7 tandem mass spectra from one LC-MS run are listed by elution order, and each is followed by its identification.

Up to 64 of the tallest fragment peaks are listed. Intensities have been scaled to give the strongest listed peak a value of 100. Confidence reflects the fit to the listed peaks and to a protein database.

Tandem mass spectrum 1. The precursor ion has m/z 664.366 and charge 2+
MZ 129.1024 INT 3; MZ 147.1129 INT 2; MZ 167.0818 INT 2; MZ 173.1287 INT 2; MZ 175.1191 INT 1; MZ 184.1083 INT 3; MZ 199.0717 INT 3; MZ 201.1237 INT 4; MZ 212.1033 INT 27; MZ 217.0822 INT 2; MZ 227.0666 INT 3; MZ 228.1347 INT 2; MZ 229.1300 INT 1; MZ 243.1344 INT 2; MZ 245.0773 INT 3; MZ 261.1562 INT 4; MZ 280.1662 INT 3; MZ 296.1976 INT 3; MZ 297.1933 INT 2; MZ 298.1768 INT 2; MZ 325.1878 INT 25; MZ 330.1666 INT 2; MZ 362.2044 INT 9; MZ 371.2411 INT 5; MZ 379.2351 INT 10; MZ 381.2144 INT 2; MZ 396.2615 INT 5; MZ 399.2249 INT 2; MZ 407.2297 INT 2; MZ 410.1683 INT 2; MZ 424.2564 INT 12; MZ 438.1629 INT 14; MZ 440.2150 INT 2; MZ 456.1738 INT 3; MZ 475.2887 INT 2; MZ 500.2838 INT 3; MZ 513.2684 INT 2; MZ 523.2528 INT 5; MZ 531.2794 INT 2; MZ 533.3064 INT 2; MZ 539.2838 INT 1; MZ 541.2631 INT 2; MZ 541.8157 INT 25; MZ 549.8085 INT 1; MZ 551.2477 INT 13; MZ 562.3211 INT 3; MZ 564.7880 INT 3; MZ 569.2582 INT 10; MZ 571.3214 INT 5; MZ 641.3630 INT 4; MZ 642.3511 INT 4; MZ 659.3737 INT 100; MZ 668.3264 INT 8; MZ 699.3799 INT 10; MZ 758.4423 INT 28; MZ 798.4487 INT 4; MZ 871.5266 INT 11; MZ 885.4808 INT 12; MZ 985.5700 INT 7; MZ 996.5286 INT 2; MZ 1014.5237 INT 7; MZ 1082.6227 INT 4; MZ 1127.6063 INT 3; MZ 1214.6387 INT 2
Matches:
1. LSLESVQAEPVR | 0.90
Assigned peaks: 175.1191 = y1 +R; 371.2411 = y3 +PV; 500.2838 = y4 +E; 571.3214 = y5 +A; 699.3799 = y6 +Q; 798.4487 = y7 +V; 885.4808 = y8 +S; 1014.5237 = y9 +E; 1127.6063 = y10 +L; 1214.6387 = y11 +S; 201.1237 = b2 +LS; 296.1976 = b3-18; 173.1287 = a2
Looks chimeric with: EDPNLVPSITNK, charge 2, m/z 663.85; its peaks: 147.1129 = y1; 245.0773 = b2; 261.1562 = y2; 362.2044 = y3; 456.1738 = b4; 475.2887 = y4; 562.3211 = y5; 569.2582 = b5; 659.3737 = y6; 668.3264 = b6; 758.4423 = y7; 871.5266 = y8; 985.5700 = y9; 1082.6227 = y10

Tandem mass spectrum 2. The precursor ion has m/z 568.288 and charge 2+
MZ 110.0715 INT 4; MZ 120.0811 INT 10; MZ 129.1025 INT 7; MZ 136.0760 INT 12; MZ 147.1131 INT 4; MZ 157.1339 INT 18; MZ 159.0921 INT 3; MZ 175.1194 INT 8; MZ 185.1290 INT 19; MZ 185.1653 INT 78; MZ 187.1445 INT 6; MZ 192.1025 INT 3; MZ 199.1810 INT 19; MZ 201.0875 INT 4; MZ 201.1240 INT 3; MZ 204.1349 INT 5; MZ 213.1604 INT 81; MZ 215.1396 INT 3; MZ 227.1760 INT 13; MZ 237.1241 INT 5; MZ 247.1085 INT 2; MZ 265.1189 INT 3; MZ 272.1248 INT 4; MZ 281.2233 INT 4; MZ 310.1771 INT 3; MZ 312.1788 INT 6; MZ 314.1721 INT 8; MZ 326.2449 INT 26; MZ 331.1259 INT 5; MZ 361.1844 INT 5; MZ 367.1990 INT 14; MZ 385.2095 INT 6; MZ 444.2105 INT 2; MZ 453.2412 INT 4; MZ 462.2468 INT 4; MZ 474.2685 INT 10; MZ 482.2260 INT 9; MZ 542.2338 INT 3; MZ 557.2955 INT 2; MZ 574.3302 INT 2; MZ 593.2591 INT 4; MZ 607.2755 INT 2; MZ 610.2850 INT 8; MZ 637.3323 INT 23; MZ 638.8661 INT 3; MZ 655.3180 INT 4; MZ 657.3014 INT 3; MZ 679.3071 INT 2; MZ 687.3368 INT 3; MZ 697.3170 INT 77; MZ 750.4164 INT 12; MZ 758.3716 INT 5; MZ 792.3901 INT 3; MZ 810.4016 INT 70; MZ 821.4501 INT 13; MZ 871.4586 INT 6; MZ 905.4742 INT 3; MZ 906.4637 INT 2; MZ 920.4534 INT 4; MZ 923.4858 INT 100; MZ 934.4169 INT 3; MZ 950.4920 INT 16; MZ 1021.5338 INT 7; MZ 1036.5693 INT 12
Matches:
1. YTLAYVDYK | 0.90
Assigned peaks: 147.1131 = y1 +K; 310.1771 = y2 +Y; 687.3368 = y5 +YVD; 758.3716 = y6 +A; 871.4586 = y7 +L; 265.1189 = b2 +YT; 129.1025 = y1-18; 247.1085 = b2-18; 237.1241 = a2; 136.0760 = imm. Y
Looks chimeric with: LAEALYIADR, charge 2, m/z 567.81; its peaks: 175.1194 = y1; 185.1290 = b2; 314.1721 = b3; 361.1844 = y3; 385.2095 = b4; 474.2685 = y4; 637.3323 = y5; 750.4164 = y6; 821.4501 = y7; 950.4920 = y8; 1021.5338 = y9

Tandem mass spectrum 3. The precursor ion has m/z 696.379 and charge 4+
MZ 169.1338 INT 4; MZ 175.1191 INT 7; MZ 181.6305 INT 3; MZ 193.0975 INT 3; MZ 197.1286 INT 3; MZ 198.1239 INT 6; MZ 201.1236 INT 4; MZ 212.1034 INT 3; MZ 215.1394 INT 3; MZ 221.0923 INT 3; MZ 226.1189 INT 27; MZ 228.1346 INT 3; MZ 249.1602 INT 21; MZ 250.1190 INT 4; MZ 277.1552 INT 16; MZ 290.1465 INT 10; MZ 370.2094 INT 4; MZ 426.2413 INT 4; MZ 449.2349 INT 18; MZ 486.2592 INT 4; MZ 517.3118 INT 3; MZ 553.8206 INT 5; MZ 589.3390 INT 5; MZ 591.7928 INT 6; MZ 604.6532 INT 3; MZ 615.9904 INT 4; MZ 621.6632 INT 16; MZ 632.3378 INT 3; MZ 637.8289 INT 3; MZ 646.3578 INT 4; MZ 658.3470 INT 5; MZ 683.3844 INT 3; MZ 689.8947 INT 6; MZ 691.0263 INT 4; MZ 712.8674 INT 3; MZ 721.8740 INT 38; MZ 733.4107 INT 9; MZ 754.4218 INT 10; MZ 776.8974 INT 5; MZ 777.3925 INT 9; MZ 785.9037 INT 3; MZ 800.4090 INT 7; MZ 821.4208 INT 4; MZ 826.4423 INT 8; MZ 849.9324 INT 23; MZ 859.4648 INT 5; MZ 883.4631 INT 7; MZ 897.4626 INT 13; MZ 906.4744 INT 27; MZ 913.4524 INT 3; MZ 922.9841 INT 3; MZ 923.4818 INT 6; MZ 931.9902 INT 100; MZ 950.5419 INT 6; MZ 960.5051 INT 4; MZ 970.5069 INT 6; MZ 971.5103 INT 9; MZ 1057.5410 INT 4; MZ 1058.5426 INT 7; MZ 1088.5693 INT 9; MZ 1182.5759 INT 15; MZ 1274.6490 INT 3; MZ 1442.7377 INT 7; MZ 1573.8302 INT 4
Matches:
1. KAVQGGAAAPVVGAVQPVPGMPPMTQAPR | 0.90
Assigned peaks: 175.1191 = y1 +R; 800.4090 = y7; 897.4626 = y8 +P; 449.2349 = y8^2; 1182.5759 = y11 +PGM; 591.7928 = y11^2; 683.3844 = b8; 754.4218 = b9 +A; 426.2413 = b10^2 +P; 950.5419 = b11 +V; 553.8206 = b13^2 +VG; 589.3390 = b14^2 +A

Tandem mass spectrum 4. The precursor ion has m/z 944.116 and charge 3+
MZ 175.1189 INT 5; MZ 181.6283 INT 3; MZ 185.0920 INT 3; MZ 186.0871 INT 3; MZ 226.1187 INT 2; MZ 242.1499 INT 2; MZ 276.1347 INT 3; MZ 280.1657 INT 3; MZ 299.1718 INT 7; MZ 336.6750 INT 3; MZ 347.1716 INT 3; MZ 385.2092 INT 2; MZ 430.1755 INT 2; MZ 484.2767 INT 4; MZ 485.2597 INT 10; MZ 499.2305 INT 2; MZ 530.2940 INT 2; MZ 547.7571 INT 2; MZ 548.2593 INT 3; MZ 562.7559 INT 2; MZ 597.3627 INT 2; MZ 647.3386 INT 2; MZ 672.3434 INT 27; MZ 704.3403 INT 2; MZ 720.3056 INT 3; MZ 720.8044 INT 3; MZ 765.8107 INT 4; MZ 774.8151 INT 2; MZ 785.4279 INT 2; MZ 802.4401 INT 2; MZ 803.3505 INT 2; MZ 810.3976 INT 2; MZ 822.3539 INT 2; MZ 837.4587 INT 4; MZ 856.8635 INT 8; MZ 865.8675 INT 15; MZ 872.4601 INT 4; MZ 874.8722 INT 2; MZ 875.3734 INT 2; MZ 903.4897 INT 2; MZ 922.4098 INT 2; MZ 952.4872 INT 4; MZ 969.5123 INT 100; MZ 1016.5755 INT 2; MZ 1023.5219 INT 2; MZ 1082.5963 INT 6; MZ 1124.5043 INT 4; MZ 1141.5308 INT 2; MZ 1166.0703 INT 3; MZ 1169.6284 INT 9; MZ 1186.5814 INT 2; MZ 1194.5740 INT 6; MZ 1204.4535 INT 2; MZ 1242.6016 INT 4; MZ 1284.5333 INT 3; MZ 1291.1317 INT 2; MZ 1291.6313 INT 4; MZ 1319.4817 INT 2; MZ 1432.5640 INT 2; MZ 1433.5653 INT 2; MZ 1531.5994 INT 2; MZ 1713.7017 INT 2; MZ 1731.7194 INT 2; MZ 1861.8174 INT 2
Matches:
1. QGLLDAYHDGAC[Carbamidomethyl]C[Carbamidomethyl]SLSIPSIPQNSAR | 0.90
Assigned peaks: 175.1189 = y1 +R; 672.3434 = y6; 336.6750 = y6^2; 785.4279 = y7 +I; 872.4601 = y8 +S; 969.5123 = y9 +P; 485.2597 = y9^2; 1082.5963 = y10 +I; 1169.6284 = y11 +S; 186.0871 = b2 +QG; 299.1718 = b3 +L; 1141.5308 = b11; 774.8151 = b14^2 +C[Carbamidomethyl]C[Carbamidomethyl]S; 874.8722 = b16^2 +LS; 1861.8174 = b17 +I; 952.4872 = y9-17; 1124.5043 = b11-17; 562.7559 = b11-17^2; 1284.5333 = b12-17; 1531.5994 = b14-17; 765.8107 = b14-18^2; 822.3539 = b15-18^2; 1731.7194 = b16-17; 865.8675 = b16-18^2; 922.4098 = b17-18^2; 185.0920 = internal-PS; 226.1187 = internal-PQ; 385.2092 = internal-SIPS; 875.3734 = b16^2+i

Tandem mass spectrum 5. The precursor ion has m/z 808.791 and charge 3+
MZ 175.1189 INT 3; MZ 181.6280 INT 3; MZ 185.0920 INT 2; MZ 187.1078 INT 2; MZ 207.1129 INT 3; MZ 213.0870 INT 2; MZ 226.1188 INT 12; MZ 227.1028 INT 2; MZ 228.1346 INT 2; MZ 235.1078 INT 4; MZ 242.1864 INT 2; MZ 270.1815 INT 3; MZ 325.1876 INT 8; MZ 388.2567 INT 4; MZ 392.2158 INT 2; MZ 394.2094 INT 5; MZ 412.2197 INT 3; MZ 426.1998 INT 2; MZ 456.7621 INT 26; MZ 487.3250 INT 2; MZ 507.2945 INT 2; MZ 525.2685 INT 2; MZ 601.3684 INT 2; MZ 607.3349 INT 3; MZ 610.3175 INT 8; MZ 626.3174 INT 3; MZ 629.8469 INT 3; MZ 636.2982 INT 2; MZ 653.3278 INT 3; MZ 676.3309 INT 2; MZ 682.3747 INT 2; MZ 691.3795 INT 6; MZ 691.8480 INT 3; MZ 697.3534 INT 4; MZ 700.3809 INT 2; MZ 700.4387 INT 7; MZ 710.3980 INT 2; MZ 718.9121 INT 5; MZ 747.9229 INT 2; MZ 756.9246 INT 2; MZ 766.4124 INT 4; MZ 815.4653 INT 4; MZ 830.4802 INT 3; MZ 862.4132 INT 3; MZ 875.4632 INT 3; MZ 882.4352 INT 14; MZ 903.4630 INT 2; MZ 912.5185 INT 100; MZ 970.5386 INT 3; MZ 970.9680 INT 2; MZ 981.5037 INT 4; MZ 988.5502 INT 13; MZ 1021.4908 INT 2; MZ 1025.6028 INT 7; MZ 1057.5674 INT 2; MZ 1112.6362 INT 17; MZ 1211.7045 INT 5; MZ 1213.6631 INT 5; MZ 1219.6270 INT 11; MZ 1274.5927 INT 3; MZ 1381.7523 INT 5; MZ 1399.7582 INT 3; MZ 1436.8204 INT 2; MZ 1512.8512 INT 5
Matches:
1. IKAPSFSVSAPQVSIPDVNVQLK | 0.99
Assigned peaks: 388.2567 = y3 +QLK; 487.3250 = y4 +V; 601.3684 = y5 +N; 700.4387 = y6 +V; 815.4653 = y7 +D; 912.5185 = y8 +P; 456.7621 = y8^2; 1025.6028 = y9 +I; 1112.6362 = y10 +S; 1211.7045 = y11 +V; 1436.8204 = y13 +PQ; 718.9121 = y13^2; 242.1864 = b2 +IK; 830.4802 = b8; 988.5502 = b10 +SA; 1213.6631 = b12 +PQ; 607.3349 = b12^2; 1399.7582 = b14 +VS; 700.3809 = b14^2; 1512.8512 = b15 +I; 756.9246 = b15^2; 710.3980 = y13-17^2; 970.5386 = b10-18; 1381.7523 = b14-18; 691.3795 = b14-18^2; 747.9229 = b15-18^2; 185.0920 = internal-PS; 187.1078 = internal-SV; 207.1129 = internal-SF-28; 213.0870 = internal-PD; 226.1188 = internal-PQ; 228.1346 = internal-QV; 235.1078 = internal-SF; 325.1876 = internal-PQV; 412.2197 = internal-PQVS; 426.1998 = internal-PDVN; 525.2685 = internal-PDVNV; 653.3278 = internal-PDVNVQ

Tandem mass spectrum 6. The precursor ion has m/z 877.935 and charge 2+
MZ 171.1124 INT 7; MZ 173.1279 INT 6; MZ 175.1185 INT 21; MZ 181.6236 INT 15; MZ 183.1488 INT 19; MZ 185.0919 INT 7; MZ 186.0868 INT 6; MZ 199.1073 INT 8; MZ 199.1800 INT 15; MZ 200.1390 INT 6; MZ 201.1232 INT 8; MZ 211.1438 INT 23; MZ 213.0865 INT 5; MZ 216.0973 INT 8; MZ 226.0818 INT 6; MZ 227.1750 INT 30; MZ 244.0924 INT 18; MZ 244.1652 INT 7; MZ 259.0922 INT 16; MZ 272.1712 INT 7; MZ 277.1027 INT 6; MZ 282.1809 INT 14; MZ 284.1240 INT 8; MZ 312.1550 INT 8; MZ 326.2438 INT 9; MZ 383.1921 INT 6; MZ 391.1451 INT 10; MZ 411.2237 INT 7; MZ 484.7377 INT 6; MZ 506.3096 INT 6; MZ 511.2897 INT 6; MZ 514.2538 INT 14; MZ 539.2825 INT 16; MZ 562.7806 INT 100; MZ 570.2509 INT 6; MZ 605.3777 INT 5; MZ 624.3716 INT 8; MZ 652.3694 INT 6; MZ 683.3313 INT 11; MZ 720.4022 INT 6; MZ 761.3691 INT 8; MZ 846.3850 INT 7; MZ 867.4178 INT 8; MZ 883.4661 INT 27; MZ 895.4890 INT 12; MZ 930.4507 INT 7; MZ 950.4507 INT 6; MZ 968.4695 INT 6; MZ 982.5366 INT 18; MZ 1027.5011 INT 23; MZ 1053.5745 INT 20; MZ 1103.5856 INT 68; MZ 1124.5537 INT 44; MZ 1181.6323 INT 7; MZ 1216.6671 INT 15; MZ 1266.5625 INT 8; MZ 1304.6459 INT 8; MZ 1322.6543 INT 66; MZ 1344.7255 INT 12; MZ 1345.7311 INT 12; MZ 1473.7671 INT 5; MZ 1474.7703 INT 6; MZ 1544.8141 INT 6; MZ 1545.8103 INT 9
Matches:
1. LSEDEQAVYDVFLAR | 0.90
Assigned peaks: 175.1185 = y1 +R; 506.3096 = y4 +FLA; 605.3777 = y5 +V; 720.4022 = y6 +D; 883.4661 = y7 +Y; 982.5366 = y8 +V; 1053.5745 = y9 +A; 1181.6323 = y10 +Q; 201.1232 = b2 +LS; 312.1550 = b3-18; 173.1279 = a2

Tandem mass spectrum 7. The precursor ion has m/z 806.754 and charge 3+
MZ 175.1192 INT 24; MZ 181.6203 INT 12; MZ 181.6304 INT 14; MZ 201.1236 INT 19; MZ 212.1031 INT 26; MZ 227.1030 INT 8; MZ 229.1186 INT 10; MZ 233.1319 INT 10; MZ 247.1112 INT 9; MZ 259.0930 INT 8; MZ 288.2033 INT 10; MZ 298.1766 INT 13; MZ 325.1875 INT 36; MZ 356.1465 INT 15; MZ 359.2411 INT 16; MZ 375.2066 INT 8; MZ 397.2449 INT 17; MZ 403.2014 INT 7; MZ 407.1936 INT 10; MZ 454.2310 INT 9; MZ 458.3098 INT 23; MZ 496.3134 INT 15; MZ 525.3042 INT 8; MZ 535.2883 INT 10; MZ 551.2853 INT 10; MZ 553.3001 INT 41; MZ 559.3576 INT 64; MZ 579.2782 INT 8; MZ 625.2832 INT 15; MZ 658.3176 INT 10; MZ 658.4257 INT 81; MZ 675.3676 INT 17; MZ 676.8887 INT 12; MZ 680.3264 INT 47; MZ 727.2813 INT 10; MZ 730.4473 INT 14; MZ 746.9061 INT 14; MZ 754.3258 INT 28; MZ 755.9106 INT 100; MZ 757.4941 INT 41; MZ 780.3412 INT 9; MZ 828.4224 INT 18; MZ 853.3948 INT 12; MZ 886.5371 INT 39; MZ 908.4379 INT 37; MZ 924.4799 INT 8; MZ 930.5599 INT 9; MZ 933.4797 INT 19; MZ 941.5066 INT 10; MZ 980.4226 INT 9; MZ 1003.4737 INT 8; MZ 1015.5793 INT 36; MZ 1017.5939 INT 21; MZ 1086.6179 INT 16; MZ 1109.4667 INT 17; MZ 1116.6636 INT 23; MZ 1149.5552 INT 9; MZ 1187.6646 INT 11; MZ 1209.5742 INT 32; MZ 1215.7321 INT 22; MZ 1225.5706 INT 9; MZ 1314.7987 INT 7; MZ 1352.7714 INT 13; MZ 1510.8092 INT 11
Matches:
1. EVPNLPEEPPETAEEVVTVALR | 0.99
Assigned peaks: 175.1192 = y1 +R; 288.2033 = y2 +L; 359.2411 = y3 +A; 458.3098 = y4 +V; 559.3576 = y5 +T; 658.4257 = y6 +V; 757.4941 = y7 +V; 886.5371 = y8 +E; 1015.5793 = y9 +E; 1086.6179 = y10 +A; 1187.6646 = y11 +T; 1510.8092 = y14 +PPE; 755.9106 = y14^2; 933.4797 = y17^2 +PEE; 229.1186 = b2 +EV; 553.3001 = b5 +PNL; 908.4379 = b8 +PEE; 746.9061 = y14-18^2; 924.4799 = y17-18^2; 535.2883 = b5-18; 201.1236 = a2; 298.1766 = a3; 525.3042 = a5; 212.1031 = internal-PN; 227.1030 = internal-PE; 259.0930 = internal-EE; 325.1875 = internal-PNL; 356.1465 = internal-PEE; 454.2310 = internal-NLPE; 551.2853 = internal-PNLPE; 625.2832 = internal-PPETAE; 680.3264 = internal-PNLPEE

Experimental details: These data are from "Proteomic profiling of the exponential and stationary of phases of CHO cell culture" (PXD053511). Taxonomy: Cricetulus griseus. Sample details: strain: CHO-K1GS (non-antibody producing); material: cell pellet; medium: CD FortiCHO with 4 mM L-glutamine; treatment: cycloheximide before harvest; dose: 100 µg/ml for 5 min; time: 96 h (exponential phase). Digestion of the proteins employed trypsin. Run on Orbitrap Eclipse, fragmented with HCD.